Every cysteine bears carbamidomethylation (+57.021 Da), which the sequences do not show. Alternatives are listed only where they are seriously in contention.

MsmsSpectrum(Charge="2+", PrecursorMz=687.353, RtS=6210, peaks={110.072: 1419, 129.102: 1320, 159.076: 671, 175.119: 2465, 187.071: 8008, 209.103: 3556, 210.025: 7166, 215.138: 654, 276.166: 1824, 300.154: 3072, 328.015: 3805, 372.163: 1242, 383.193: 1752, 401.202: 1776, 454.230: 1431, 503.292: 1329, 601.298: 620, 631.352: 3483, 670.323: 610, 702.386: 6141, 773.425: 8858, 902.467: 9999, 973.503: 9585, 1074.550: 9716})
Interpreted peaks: 175.119 is y1 +R | 276.166 is y2 +T | 503.292 is y4 +QV | 631.352 is y5 +Q | 702.386 is y6 +A | 773.425 is y7 +A | 902.467 is y8 +E | 973.503 is y9 +A | 1074.550 is y10 +T | 187.071 is b2 +DA | 300.154 is b3 +L | 401.202 is b4 +T | 383.193 is b4-H2O | 454.230 is b5-H2O | 159.076 is a2 | 215.138 is int LT
First choice: DALTAEAAQQVTR, almost certain, 99%
Chemical formula: C56H96N18O22; Backbone bonds with an ion: 10 of 12; Taxon: Pseudomonas putida; Observed mass: 1372.691 Da

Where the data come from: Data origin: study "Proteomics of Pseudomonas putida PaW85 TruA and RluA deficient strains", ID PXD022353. Sample species: Pseudomonas putida KT2440. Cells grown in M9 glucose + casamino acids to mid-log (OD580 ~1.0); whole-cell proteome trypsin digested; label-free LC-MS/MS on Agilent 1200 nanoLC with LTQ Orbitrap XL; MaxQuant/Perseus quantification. Recorded for this sample: strain: PaW85 (KT2440 isogenic); material: whole cells; genotype: truA deletion; medium: M9 glucose + casamino acids; time: mid-log phase. Digestion: trypsin. Spectra were acquired on LTQ Orbitrap XL.